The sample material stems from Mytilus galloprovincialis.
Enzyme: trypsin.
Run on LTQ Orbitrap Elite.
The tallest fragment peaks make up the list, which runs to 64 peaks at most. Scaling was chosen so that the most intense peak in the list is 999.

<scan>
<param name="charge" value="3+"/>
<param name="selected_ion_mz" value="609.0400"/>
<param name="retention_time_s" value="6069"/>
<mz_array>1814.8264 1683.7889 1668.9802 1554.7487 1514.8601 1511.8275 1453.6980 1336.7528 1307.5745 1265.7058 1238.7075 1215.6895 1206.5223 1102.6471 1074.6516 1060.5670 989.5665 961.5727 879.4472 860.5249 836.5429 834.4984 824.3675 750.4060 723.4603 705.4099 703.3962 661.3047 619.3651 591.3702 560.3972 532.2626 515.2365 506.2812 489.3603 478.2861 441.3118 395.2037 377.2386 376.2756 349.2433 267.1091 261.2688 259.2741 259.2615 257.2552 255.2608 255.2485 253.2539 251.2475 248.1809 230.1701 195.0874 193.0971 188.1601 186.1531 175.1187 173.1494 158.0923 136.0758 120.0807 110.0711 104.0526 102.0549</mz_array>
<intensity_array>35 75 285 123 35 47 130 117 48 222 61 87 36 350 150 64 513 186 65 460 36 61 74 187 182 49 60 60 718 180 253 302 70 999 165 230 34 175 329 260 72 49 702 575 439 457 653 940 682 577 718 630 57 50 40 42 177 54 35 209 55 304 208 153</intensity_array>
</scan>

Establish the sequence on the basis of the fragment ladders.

The precursor appears at m/z 609.0400 with charge 3+; its neutral mass is 1824.098 Da.

The y series goes from the C-terminus, and its starting value is water plus a proton (19.018):
y1 376.2756: +357.2578 = K(+229.16)
y2 489.3603: +113.0847 = L/I
y3 560.3972: +71.0369 = A
y4 723.4603: +163.0631 = Y
y5 836.5429: +113.0826 = L/I
From the end of the y ladder to the whole peptide (MH+): 988.56 = an unread stretch

b-ion ladder, read starting at the N-terminus, from a single proton (1.007):
b ion 860.5249: +859.5176 = an unread stretch
b ion 989.5665: +129.0416 = E
b ion 1102.6471: +113.0806 = L/I
b ion 1265.7058: +163.0587 = Y
b ion 1336.7528: +71.0470 = A
Last b ion to MH+ minus water: 470.34 = possibly K(+229.16) + L/I (order not shown)

Sequence with mass gaps: [859.5176 Da]ELYALK(tmt). Each L may be isoleucine.

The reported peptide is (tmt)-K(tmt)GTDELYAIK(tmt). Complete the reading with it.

The gap of 859.5176 is (tmt)-K(tmt)GTD, calculated 859.517.
Its calculated mass is 1824.097 Da, and the precursor gives 1824.098.

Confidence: high
What each peak is:
y1	376.28
y2	489.36
y3	560.40
y4	723.46
y5	836.54
b4	860.52
b5	989.57
b6	1102.65
b7	1265.71
b8	1336.75
a5	961.57
a6	1074.65
imm. E	102.05
imm. Y	136.08
tag ion	230.17